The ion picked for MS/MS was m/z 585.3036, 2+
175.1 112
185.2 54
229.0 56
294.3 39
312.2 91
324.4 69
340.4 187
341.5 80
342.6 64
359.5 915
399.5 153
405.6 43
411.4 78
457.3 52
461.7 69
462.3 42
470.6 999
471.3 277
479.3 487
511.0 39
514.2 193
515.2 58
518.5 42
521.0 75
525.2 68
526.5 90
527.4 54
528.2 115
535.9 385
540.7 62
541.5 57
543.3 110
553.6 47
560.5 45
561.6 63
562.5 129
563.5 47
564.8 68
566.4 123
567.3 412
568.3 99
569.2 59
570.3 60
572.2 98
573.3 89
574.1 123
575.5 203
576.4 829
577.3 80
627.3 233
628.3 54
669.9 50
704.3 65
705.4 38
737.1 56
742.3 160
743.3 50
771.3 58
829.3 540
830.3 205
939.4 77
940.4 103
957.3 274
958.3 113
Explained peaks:
175.1 → y_1+
312.2 → y_2+
514.2 → y_4+
627.3 → y_5+
742.3 → y_6+
829.3 → y_7+
957.3 → y_8+
479.3 → y_8++
535.9 → y_9++
543.3 → b_5+
771.3 → b_7+
939.4 → y_8-H2O+
940.4 → y_8-NH3+
525.2 → b_5-H2O+
185.2 → a_2+
576.4 → p-H2O++
628.3 → y_5+ isotope
830.3 → y_7+ isotope
958.3 → y_8+ isotope
Shortlist:
1. VLQSDIDSHR, probable
Monoisotopic mass: 1168.5836 Da
Cleavages seen: 9 of 9
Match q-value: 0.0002
Species: Bemisia tabaci
Order not fixed by the main ion series: none

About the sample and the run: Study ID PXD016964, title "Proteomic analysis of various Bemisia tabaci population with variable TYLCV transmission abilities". Sample organism: Bemisia tabaci. Peptides were produced with trypsin as the protease. Note that the instrument was LTQ Orbitrap Velos. Fragments were measured at unit resolution, so match them within 0.5 m/z.